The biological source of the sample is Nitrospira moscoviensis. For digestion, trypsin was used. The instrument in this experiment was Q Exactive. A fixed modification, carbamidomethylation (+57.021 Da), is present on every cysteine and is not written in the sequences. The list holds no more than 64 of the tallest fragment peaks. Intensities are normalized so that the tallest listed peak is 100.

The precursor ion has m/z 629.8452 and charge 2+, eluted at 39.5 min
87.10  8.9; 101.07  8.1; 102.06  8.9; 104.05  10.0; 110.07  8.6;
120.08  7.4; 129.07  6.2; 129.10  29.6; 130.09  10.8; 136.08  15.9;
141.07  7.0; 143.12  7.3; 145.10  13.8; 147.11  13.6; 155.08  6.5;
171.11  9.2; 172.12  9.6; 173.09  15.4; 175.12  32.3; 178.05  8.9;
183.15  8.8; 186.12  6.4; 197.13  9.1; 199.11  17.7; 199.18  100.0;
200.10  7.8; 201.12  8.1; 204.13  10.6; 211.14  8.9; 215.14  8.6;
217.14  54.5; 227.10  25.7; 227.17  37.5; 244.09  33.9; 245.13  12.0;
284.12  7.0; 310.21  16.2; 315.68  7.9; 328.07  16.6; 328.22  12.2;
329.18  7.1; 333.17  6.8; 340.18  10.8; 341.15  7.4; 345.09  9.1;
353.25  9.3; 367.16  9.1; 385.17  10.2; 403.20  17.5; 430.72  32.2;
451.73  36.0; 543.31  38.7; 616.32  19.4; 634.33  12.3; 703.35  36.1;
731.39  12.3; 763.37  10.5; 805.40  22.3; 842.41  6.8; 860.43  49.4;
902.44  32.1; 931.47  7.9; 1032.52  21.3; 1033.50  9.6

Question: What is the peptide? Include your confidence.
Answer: LITAPEGTSLEK (0.99)

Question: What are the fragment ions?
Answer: 199.18: a2, 860.43: y8, 227.17: b2, 430.72: y8++, 129.10: y1-H2O, 1032.52: y10, 310.21: b3-H2O, 147.11: y1, 634.33: y6, 328.22: b3, 130.09: y1-NH3, 763.37: y7, 385.17: int. PEGT, 102.06: imm E, 931.47: y9, 284.12: int. PEG

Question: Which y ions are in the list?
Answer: y1, y6, y7, y8, y9 and y10.

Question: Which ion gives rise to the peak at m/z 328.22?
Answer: You are looking at b3 at m/z 328.22, which corresponds to the first 3 residues (LIT), charge 1+.

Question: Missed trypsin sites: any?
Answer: None present.